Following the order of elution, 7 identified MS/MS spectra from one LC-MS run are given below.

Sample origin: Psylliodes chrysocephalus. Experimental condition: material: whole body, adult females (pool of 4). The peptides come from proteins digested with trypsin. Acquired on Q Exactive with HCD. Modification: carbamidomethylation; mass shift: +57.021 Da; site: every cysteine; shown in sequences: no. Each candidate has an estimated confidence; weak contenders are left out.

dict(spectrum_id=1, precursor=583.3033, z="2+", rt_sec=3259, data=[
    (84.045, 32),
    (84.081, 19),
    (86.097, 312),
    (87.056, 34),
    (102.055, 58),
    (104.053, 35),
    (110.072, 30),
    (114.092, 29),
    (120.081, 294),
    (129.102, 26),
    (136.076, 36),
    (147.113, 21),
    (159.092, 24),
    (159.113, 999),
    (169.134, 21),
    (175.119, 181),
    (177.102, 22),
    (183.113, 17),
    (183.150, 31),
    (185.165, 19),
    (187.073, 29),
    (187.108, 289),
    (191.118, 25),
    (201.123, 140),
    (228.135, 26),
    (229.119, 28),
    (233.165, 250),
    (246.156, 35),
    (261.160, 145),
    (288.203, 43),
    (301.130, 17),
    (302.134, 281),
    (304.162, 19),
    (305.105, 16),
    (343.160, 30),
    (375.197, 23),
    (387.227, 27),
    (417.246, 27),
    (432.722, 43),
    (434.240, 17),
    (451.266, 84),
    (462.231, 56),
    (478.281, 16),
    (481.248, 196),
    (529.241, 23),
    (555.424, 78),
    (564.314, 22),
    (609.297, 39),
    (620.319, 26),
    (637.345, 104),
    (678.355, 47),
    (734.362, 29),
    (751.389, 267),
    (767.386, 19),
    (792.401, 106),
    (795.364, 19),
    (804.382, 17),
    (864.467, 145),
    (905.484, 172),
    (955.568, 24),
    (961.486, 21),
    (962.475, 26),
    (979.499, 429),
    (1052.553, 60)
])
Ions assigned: 86.097 -> immonium L/I; 87.056 -> immonium N; 136.076 -> immonium Y; 159.092 -> immonium W; 159.113 -> a2; 175.119 -> y1; 187.108 -> b2; 201.123 -> internal DI-28; 228.135 -> internal IN; 229.119 -> internal DI; 288.203 -> y2; 301.130 -> internal NW; 302.134 -> b3; 343.160 -> internal DIN; 434.240 -> y3-17; 451.266 -> y3; 481.248 -> y7-18^2; 529.241 -> internal DINW; 620.319 -> y4-17; 637.345 -> y4; 734.362 -> y5-17; 751.389 -> y5; 864.467 -> y6; 961.486 -> y7-18; 962.475 -> y7-17; 979.499 -> y7
Leading candidate: SVDINWYLR, 99%
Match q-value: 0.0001

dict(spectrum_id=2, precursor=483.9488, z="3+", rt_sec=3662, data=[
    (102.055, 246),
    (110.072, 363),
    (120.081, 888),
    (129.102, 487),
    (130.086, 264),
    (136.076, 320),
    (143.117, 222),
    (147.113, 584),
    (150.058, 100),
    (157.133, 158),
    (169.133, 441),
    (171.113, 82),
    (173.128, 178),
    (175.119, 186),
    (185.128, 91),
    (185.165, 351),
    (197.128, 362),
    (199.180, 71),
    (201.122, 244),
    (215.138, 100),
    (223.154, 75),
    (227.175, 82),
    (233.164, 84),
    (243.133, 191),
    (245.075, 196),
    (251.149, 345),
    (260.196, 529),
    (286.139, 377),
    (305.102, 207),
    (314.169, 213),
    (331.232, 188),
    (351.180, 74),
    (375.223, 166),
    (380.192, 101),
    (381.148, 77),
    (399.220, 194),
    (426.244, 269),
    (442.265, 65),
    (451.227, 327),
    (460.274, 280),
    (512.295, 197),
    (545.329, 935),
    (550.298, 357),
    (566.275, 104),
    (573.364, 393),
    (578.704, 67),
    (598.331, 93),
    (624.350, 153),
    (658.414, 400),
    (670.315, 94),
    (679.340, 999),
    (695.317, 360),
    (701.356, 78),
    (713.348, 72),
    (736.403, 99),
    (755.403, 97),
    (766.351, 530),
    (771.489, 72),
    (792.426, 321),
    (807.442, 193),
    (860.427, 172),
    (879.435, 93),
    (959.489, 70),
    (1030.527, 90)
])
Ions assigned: 102.055 -> immonium E; 110.072 -> immonium H; 129.102 -> y1-18; 130.086 -> y1-17; 147.113 -> y1; 223.154 -> a2; 251.149 -> b2; 260.196 -> y2; 286.139 -> internal GID; 314.169 -> internal LEA; 375.223 -> y3; 380.192 -> b3; 399.220 -> internal LGID; 451.227 -> b4; 545.329 -> y5; 550.298 -> b5; 658.414 -> y6; 679.340 -> b6; 771.489 -> y7; 792.426 -> b7
Leading candidate: HLEAVEILGIDIK, 99%
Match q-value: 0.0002

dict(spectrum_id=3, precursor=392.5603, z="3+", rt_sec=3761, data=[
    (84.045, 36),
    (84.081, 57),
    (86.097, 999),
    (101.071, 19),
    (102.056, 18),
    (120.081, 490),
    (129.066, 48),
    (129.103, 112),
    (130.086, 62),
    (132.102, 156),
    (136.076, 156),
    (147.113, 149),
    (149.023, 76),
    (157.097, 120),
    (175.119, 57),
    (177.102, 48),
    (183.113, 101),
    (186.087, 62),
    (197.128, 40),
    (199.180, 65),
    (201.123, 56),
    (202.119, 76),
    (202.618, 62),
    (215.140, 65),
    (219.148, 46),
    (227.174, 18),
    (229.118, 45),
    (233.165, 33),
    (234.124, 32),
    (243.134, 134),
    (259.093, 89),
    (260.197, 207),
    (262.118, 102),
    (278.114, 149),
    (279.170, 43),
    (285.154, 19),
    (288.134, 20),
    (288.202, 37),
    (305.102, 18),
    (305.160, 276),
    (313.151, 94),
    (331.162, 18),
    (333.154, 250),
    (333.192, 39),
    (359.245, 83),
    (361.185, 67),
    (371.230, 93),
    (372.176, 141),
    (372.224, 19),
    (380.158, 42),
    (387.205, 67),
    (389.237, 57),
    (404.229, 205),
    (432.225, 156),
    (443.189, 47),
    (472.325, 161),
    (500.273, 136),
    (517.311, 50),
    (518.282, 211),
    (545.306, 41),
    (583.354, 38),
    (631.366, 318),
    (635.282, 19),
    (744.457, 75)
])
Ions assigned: 84.045 -> immonium E-18; 84.081 -> immonium K-17; 86.097 -> immonium L/I; 101.071 -> a2; 102.056 -> immonium E; 120.081 -> immonium F; 129.066 -> b2; 129.103 -> y1-18; 130.086 -> y1-17; 147.113 -> y1; 186.087 -> b3; 199.180 -> internal LL-28; 215.140 -> internal LE-28; 227.174 -> internal LL; 243.134 -> internal LE; 259.093 -> internal EE; 260.197 -> y2; 262.118 -> internal GGF; 305.160 -> a4; 333.154 -> b4; 361.185 -> internal GGFV; 371.230 -> y3-18; 372.176 -> internal LEE; 389.237 -> y3; 404.229 -> a5; 432.225 -> b5; 500.273 -> y4-18; 517.311 -> a6; 518.282 -> y4; 545.306 -> b6; 631.366 -> y5
Leading candidate: AGGFVLLEELK, 99%
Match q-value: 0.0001

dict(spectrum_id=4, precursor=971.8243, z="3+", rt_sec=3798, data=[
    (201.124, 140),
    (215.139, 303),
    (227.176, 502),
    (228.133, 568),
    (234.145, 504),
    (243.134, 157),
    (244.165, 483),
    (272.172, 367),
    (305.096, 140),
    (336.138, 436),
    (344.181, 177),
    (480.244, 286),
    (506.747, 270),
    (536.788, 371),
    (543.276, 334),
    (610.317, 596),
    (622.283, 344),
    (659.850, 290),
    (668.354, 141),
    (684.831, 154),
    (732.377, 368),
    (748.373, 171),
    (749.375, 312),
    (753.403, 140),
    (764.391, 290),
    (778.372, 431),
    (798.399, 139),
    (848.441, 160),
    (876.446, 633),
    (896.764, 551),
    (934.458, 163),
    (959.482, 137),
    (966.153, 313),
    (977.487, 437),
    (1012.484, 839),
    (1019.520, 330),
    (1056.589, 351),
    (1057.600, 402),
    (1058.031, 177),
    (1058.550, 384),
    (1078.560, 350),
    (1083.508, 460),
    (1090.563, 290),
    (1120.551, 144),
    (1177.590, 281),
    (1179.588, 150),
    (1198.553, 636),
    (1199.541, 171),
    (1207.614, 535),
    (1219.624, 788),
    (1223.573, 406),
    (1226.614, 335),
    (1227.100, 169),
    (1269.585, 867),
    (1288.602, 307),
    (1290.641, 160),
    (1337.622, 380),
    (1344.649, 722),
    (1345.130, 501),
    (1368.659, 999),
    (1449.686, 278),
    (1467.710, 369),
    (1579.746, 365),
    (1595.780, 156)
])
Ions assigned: 215.139 -> internal IT; 228.133 -> internal VQ; 234.145 -> y2; 243.134 -> internal LE; 344.181 -> internal TLE; 480.244 -> b9-18^2; 506.747 -> y9^2; 536.788 -> b10-18^2; 610.317 -> b11^2; 622.283 -> y5; 659.850 -> b12^2; 684.831 -> y13^2; 778.372 -> y7; 798.399 -> y15^2; 876.446 -> b8; 959.482 -> b9-18; 966.153 -> parent-17^3; 977.487 -> b9; 1012.484 -> y9; 1019.520 -> y19^2; 1083.508 -> y10; 1090.563 -> b10; 1198.553 -> y11; 1219.624 -> b11; 1226.614 -> y23^2; 1269.585 -> y12; 1290.641 -> y24^2; 1368.659 -> y13; 1449.686 -> y14-18; 1467.710 -> y14; 1595.780 -> y15
Leading candidate: GYIKDDAITLEVQVVADAPHGVSWDSK, 99%
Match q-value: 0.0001

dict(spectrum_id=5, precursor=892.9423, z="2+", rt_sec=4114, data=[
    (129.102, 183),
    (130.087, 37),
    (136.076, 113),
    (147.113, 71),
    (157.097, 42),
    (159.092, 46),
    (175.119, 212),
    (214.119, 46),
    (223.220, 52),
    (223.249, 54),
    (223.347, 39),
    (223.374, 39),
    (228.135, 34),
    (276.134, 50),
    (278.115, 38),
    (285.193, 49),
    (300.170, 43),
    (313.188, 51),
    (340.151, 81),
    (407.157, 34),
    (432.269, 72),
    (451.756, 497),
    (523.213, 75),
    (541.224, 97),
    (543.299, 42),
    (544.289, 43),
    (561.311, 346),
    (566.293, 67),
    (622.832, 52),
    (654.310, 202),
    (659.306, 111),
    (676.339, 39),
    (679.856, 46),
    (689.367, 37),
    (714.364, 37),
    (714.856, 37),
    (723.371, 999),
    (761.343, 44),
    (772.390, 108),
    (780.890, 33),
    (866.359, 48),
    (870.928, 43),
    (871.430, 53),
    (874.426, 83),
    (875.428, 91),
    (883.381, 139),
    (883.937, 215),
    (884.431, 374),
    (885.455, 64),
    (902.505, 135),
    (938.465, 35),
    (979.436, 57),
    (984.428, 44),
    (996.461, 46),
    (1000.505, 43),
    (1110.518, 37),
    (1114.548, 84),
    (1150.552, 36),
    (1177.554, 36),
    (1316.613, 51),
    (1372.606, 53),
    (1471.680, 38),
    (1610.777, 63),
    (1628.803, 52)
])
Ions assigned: 175.119 -> y1; 228.135 -> internal NL; 340.151 -> b3; 432.269 -> y3; 451.756 -> y7^2; 523.213 -> b5-18; 541.224 -> b5; 543.299 -> y4-18; 544.289 -> y4-17; 561.311 -> y4; 566.293 -> y9^2; 622.832 -> y10^2; 654.310 -> b6; 659.306 -> y5-17; 676.339 -> y5; 679.856 -> y11^2; 714.364 -> y12-18^2; 714.856 -> y12-17^2; 723.371 -> y12^2; 772.390 -> y6-17; 780.890 -> y13^2; 866.359 -> b8-17; 883.381 -> b8; 883.937 -> parent-18^2; 884.431 -> parent-17^2; 902.505 -> y7; 979.436 -> b9-17; 996.461 -> b9; 1000.505 -> y8-17; 1114.548 -> y9-17; 1610.777 -> b14
Leading candidate: [Gln->pyro-Glu]-QLDSNLNDLLDETRR, 99%
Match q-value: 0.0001

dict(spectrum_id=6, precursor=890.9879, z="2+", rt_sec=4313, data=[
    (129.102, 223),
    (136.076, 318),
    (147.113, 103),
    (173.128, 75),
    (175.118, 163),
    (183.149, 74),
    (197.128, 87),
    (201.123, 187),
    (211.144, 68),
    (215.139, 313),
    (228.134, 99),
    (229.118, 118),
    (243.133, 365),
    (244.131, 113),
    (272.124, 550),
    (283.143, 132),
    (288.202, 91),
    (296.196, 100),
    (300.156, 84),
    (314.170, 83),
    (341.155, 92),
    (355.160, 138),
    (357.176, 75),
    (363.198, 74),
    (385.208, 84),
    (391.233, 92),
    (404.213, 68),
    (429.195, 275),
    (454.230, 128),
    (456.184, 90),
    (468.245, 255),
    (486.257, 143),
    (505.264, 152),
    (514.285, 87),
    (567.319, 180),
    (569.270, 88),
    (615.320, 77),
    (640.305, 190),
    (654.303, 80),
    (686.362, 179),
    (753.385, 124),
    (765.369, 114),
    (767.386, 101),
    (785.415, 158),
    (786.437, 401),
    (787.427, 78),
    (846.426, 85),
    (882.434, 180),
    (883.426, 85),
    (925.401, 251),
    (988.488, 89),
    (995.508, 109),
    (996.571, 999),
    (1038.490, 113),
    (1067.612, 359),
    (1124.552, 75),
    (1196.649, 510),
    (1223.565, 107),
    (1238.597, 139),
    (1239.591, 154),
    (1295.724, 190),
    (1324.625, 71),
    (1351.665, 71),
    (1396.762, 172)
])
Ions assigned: 129.102 -> y1-18; 147.113 -> y1; 173.128 -> internal TV-28; 183.149 -> internal PL-28; 197.128 -> internal LT-18; 201.123 -> internal TV; 211.144 -> internal PL; 215.139 -> internal LT; 229.118 -> internal VE; 244.131 -> a3; 272.124 -> b3; 300.156 -> internal VEA; 385.208 -> b4; 404.213 -> y4; 468.245 -> b5-18; 486.257 -> b5; 505.264 -> y5; 567.319 -> b6-18; 767.386 -> b8-18; 786.437 -> y8; 996.571 -> y10; 1067.612 -> y11; 1196.649 -> y12; 1295.724 -> y13; 1396.762 -> y14
Leading candidate: DGVLTVEAPLPAITAGEK, 99%
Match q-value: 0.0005

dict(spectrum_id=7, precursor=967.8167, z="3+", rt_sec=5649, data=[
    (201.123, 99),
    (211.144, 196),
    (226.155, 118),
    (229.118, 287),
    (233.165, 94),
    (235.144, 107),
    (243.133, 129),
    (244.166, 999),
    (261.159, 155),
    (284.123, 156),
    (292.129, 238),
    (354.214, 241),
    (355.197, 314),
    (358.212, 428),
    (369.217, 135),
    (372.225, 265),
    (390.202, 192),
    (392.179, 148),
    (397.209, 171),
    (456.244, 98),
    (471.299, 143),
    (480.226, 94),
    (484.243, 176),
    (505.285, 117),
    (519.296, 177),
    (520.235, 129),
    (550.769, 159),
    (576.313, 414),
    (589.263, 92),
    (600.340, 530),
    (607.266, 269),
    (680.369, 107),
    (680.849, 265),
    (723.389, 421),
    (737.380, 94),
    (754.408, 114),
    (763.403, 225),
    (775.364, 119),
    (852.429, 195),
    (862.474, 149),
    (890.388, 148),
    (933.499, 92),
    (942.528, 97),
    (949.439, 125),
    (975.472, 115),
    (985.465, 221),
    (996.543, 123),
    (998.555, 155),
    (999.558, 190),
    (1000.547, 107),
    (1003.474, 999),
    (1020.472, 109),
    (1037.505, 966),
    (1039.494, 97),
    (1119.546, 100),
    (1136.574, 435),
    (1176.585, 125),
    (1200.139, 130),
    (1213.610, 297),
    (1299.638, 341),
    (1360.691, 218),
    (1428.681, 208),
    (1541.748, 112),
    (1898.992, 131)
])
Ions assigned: 201.123 -> a2; 211.144 -> internal IP; 226.155 -> y2-18; 229.118 -> b2; 233.165 -> internal IF-28; 243.133 -> internal LE; 244.166 -> y2; 261.159 -> internal IF; 284.123 -> internal PEG; 292.129 -> internal YQ; 354.214 -> y3-18; 355.197 -> y3-17; 358.212 -> internal PIF; 372.225 -> y3; 390.202 -> internal FLE; 392.179 -> b3; 397.209 -> internal PEGI; 471.299 -> internal IPIF; 480.226 -> internal FGFQ; 519.296 -> y4; 520.235 -> b4; 576.313 -> y5; 589.263 -> b5-18; 600.340 -> internal PIFLE; 607.266 -> b5; 723.389 -> y6; 763.403 -> internal PIFLEY; 852.429 -> y7; 890.388 -> b8; 949.439 -> y8-17; 975.472 -> a9; 985.465 -> b9-18; 1003.474 -> b9; 1020.472 -> y9-17; 1037.505 -> y9; 1119.546 -> y10-17; 1136.574 -> y10; 1213.610 -> b11; 1299.638 -> y11; 1360.691 -> b12; 1428.681 -> y12; 1541.748 -> y13; 1898.992 -> y16
Leading candidate: VEYQSPEGIPIFLEYVANEFGFQPK, 99%
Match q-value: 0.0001